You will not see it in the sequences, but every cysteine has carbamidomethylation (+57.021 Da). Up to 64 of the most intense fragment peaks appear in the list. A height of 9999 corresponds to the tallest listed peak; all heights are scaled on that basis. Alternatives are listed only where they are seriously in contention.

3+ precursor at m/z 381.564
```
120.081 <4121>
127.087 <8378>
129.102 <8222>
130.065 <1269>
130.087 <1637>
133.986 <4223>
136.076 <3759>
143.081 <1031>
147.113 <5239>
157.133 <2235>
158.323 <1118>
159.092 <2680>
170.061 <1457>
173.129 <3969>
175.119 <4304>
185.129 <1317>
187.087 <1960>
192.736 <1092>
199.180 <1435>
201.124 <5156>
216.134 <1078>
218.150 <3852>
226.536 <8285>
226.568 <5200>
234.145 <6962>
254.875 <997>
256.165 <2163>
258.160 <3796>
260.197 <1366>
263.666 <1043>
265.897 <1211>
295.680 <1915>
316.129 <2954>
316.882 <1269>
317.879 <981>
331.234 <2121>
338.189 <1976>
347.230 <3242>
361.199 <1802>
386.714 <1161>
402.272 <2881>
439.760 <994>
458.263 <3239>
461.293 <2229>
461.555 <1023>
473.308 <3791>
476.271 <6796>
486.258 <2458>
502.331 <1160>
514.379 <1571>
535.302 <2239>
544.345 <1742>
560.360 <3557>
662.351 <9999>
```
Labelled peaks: 147.113 is y1, 218.150 is y2, 331.234 is y3, 402.272 is y4, 473.308 is y5, 544.345 is y6, 486.258 is b4, 129.102 is y1-H2O, 130.087 is y1-NH3, 201.124 is y2-NH3, 458.263 is a4
Interpretation: IKDEIAAALAK 99%
Modifications: none
Monoisotopic mass: 1141.6707 Da
Matched intensity: 25%
Bond coverage: 7 of 10
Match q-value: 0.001
Source protein: Dihydroorotate dehydrogenase (quinone), mitochondrial (FOMPIDRAFT_1023363, S8EDI6)
Location: 350-360
Precursor neutral mass: 1141.670 Da
Order not shown by the fragments: I1-E4

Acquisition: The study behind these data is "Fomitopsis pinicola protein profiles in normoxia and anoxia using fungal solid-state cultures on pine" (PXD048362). The sample derives from Fomitopsis pinicola. Protein digestion was performed with trypsin. The instrument was Orbitrap Exploris 480.